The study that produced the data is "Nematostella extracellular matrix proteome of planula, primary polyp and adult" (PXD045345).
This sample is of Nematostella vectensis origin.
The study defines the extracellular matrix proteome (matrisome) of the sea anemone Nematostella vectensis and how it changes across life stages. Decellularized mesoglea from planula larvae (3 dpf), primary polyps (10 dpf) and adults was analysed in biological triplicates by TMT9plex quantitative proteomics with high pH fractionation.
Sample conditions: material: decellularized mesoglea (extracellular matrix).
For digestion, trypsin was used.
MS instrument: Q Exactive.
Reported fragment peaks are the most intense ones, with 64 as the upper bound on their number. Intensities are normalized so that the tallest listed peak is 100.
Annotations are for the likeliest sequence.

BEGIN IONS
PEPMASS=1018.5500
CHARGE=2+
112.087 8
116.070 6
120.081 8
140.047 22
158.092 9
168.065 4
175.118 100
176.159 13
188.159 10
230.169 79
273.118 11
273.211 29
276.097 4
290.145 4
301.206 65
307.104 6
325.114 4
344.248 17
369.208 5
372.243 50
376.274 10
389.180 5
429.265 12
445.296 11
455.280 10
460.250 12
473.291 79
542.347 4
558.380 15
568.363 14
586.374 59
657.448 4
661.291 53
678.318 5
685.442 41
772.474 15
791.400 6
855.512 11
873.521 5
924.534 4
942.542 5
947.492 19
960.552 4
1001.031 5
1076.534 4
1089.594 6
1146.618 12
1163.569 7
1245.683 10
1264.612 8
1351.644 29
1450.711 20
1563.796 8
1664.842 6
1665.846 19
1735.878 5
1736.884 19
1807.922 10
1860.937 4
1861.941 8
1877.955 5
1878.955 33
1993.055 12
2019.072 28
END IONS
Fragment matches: y(1) +R 175.12 | y(2) +D 290.15 | y(4) +GL 460.25 | y(5) +W(diox) 678.32 | y(6) +I 791.40 | y(8) +GV 947.49 | y(9) +E 1076.53 | y(10) +S 1163.57 | y(11) +T 1264.61 | y(12) +S 1351.64 | y(13) +V 1450.71 | y(14) +I 1563.80 | y(15) +T 1664.84 | y(16) +A 1735.88 | b(1) +(tmt)-A 301.21 | b(2) +A 372.24 | b(3) +T 473.29 | b(4) +I 586.37 | b(5) +V 685.44 | b(6) +S 772.47 | b(7) +T 873.52 | b(8) +S 960.55 | b(9) +E 1089.59 | b(10) +G 1146.62 | b(11) +V 1245.68 | y(1)-NH3 158.09 | y(2)-NH3 273.12 | y(5)-NH3 661.29 | b(3)-H2O 455.28 | b(4)-H2O 568.36 | b(7)-H2O 855.51 | b(8)-H2O 942.54 | a(1) 273.21 | a(2) 344.25 | a(3) 445.30 | a(4) 558.38 | a(5) 657.45 | internal W(diox)G 276.10 | internal IW(diox)G 389.18 | imm(R-NH3) 112.09 | whole tag 230.17
Call: (tmt)-AATIVSTSEGVIW(diox)GLDR
Confidence: 90%
Modified residues: a TMT 6/10/11-plex tag on the N-terminus and dioxidation on W13; Molecular formula: C86[13C]4H147N22[15N]O30; Mass error: +3.2 ppm; Source protein: cAMP-dependent protein kinase type II regulatory subunit (NEMVEDRAFT_v1g169332, A7SDH8); Residues: 211-227; Organism: Nematostella vectensis; Residues the ladder does not order: G14-L15